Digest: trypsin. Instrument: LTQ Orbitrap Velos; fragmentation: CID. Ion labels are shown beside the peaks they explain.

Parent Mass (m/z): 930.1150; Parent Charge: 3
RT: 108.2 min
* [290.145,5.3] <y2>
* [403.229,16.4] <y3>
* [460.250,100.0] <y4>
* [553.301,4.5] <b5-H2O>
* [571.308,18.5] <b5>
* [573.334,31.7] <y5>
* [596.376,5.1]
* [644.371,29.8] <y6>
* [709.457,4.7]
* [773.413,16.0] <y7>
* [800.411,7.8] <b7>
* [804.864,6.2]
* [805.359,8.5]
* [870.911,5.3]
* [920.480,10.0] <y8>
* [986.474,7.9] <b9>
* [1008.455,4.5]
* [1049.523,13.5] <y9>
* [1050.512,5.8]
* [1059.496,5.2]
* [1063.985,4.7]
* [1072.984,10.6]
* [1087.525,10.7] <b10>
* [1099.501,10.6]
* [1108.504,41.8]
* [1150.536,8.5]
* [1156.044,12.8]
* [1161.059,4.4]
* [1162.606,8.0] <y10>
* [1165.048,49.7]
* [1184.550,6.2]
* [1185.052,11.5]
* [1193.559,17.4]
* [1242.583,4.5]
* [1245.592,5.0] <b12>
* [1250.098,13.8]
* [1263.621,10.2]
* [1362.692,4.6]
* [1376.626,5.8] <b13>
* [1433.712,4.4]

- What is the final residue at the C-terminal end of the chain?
  R, that is, arginine.

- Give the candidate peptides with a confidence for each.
  * IDQTLTQDATGTMSYLQ[+0.9840]FEALGLDR [0.99]